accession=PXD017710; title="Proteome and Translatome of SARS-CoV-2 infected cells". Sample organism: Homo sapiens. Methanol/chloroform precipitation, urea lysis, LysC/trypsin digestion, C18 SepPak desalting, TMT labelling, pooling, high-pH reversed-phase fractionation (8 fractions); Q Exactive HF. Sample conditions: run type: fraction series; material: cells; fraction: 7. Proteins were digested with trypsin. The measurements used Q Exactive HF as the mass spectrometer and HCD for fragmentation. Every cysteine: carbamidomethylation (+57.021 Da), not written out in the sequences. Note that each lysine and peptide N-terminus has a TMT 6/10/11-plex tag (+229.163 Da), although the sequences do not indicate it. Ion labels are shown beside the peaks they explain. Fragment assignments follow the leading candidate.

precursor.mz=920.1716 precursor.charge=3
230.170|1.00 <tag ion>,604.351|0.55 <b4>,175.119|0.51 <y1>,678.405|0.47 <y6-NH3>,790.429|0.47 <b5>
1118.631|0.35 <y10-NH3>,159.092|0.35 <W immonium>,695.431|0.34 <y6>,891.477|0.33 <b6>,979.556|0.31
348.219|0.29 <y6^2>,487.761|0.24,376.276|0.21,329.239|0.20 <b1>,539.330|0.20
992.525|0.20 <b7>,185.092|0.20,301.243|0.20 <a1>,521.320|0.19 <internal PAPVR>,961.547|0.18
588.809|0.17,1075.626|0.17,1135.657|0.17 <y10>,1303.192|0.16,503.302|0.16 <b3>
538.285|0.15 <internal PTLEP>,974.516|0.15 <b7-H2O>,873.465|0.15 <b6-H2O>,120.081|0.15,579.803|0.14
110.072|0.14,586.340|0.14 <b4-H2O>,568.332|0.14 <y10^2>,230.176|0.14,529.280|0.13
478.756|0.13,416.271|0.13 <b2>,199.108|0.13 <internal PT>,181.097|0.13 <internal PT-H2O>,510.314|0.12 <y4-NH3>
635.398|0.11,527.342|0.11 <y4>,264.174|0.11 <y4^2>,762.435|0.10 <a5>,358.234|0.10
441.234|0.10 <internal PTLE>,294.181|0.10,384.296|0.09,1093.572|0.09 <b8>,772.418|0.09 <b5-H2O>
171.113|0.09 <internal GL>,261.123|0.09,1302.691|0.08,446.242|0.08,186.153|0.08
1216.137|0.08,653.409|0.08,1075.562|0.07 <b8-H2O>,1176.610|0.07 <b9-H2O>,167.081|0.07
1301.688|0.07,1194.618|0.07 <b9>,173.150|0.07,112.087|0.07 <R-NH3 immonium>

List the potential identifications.
1. VSSTWTTTTSATGLPTLEPAPVRR, confident

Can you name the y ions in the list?
y1, y4, y6 and y10.

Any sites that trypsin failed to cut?
The missed-cleavage count is 1, with no cut after R23.

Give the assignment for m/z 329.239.
That's b1 at m/z 329.239, in other words the first residue (V), charge 1+.

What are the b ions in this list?
b1, b2, b3, b4, b5, b6, b7, b8 and b9.